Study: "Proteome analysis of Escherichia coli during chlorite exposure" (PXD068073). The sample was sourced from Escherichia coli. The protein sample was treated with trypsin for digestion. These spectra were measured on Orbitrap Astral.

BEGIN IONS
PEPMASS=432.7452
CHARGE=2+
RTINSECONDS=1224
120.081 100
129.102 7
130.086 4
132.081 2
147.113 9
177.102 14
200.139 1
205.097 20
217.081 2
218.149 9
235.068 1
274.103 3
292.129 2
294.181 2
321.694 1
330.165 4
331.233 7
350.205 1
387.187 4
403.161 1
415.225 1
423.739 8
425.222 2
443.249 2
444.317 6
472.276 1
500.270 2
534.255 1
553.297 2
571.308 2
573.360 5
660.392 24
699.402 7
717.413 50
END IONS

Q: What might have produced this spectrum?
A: FGSELLAK
Confidence: confident, 99%
Close rivals: none found

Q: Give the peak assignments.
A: 147.113 is y1 | 218.149 is y2 | 331.233 is y3 | 444.317 is y4 | 573.360 is y5 | 660.392 is y6 | 717.413 is y7 | 205.097 is b2 | 292.129 is b3 | 534.255 is b5 | 129.102 is y1-H2O | 130.086 is y1-NH3 | 200.139 is y2-H2O | 321.694 is y6-H2O^2 | 699.402 is y7-H2O | 350.205 is y7-H2O^2 | 403.161 is b4-H2O | 177.102 is a2 | 423.739 is p-H2O^2 | 217.081 is internal SE | 274.103 is internal GSE | 330.165 is internal SEL | 387.187 is internal GSEL | 443.249 is internal SELL | 120.081 is imm(F)

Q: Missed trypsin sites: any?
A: Zero.